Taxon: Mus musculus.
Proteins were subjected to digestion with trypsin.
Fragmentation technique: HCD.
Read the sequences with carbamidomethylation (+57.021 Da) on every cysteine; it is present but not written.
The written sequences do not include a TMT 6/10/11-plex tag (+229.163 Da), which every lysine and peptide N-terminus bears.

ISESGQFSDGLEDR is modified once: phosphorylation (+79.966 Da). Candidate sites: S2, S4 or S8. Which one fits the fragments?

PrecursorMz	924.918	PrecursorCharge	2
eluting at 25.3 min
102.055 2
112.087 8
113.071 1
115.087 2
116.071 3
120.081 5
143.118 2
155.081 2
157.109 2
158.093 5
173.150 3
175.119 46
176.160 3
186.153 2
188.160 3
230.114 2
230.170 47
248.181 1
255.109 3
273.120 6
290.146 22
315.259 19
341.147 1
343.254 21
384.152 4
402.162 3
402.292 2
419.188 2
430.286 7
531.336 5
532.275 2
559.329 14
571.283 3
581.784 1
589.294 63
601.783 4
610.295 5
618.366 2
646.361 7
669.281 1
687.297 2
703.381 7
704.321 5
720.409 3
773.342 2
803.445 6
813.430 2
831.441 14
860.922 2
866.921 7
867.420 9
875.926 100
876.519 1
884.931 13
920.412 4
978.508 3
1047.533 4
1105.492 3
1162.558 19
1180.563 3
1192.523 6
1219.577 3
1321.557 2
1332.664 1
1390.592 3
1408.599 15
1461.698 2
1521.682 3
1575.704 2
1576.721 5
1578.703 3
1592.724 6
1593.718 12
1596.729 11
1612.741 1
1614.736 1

Position of the modification: S8. Written out: ISESGQFS(ph)DGLEDR. On the basis of b4 at 646.361, b5 at 703.381 and b6 at 831.441, the site that fits is S8, not S4. For b2 at 430.286, b3 at 559.329 and b6 at 831.441, S8 gives a match and placement on S2 gives none.

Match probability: 99%
Matched peaks: 102.06 = imm E; 112.09 = imm R-NH3; 120.08 = imm F; 157.11 = y1-H2O; 158.09 = y1-NH3; 175.12 = y1; 230.17 = tag ion; 273.12 = y2-NH3; 290.15 = y2; 315.26 = a1; 343.25 = b1; 402.16 = y3-NH3; 402.29 = a2; 419.19 = y3; 430.29 = b2; 531.34 = a3; 532.28 = y4; 559.33 = b3; 571.28 = y5-H2O; 589.29 = y5; 618.37 = a4; 646.36 = b4; 687.30 = y6-NH3; 703.38 = b5; 704.32 = y6; 773.34 = y7-H3PO4; 803.45 = a6; 813.43 = b6-H2O; 831.44 = b6; 875.93 = prec-H3PO4^2; 920.41 = y8-H3PO4; 978.51 = b7; 1047.53 = b8-H3PO4; 1105.49 = y10-H3PO4; 1162.56 = b9-H3PO4; 1192.52 = y11-H3PO4; 1219.58 = b10-H3PO4; 1321.56 = y12-H3PO4; 1332.66 = b11-H3PO4; 1408.60 = y13-H3PO4; 1461.70 = b12-H3PO4; 1576.72 = b13-H3PO4